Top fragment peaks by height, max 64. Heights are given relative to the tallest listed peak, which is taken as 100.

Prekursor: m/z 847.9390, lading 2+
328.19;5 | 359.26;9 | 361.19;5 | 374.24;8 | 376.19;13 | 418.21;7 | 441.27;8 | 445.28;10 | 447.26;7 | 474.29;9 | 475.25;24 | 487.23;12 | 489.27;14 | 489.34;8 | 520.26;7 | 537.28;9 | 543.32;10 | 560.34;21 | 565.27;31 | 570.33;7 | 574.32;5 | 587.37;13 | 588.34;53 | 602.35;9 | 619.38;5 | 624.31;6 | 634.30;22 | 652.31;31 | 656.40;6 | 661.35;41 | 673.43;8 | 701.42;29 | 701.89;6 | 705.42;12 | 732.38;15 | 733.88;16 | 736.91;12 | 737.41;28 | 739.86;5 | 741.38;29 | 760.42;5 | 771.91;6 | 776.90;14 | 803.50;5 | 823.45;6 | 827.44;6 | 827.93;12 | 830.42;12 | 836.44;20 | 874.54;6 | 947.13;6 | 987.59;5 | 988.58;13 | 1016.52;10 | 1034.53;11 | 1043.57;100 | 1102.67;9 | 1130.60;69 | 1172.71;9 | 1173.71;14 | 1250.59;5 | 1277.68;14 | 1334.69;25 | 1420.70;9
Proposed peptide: AAAFGFSPVSVSEAVQK - 99%
Cleavages seen: 12 of 16
Stretches of unproven order: P8-S10, Q16-K17
Matched peaks: 374.24 is y3, 445.28 is y4, 574.32 is y5, 661.35 is y6, 760.42 is y7, 1043.57 is y10, 1130.60 is y11, 1277.68 is y12, 1334.69 is y13, 741.38 is y14^2, 776.90 is y15^2, 361.19 is b4, 418.21 is b5, 565.27 is b6, 652.31 is b7, 1034.53 is b11, 1250.59 is b13, 1420.70 is b15, 732.38 is y14-H2O^2, 634.30 is b7-H2O, 830.42 is b9-H2O, 1016.52 is b11-H2O, 537.28 is a6, 624.31 is a7

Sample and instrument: The proteins underwent trypsin digestion. Mass spectrometer: LTQ Orbitrap Velos. Fragmentation method: CID.